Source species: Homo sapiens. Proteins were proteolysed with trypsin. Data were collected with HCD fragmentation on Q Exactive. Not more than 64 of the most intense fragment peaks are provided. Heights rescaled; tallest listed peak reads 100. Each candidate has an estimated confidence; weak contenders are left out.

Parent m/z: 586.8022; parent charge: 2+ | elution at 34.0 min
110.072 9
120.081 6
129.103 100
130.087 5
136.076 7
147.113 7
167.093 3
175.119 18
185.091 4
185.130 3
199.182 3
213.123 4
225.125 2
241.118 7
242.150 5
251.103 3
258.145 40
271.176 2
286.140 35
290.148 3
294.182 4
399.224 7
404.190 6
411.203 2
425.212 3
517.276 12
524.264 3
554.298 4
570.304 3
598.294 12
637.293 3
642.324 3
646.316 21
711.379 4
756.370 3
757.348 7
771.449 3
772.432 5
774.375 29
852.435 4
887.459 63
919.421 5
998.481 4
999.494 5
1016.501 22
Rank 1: (cam)-VELQELNDR
Assignment confidence: very likely
Modifications: carbamidomethylation on the N-terminus
Elemental formula: C48H81N15O19
Calculated mass: 1171.5833 Da
Share of listed intensity explained: 75%
Backbone bonds with an ion: 8 of 8
Fragment annotation: 129.103 a1, 887.459 y7, 258.145 a2, 286.140 b2, 774.375 y6, 1016.501 y8, 646.316 y5, 175.119 y1, 517.276 y4, 757.348 y6-NH3, 399.224 b3, 404.190 y3, 242.150 internal LQ, 998.481 b8, 290.148 y2, 756.370 y6-H2O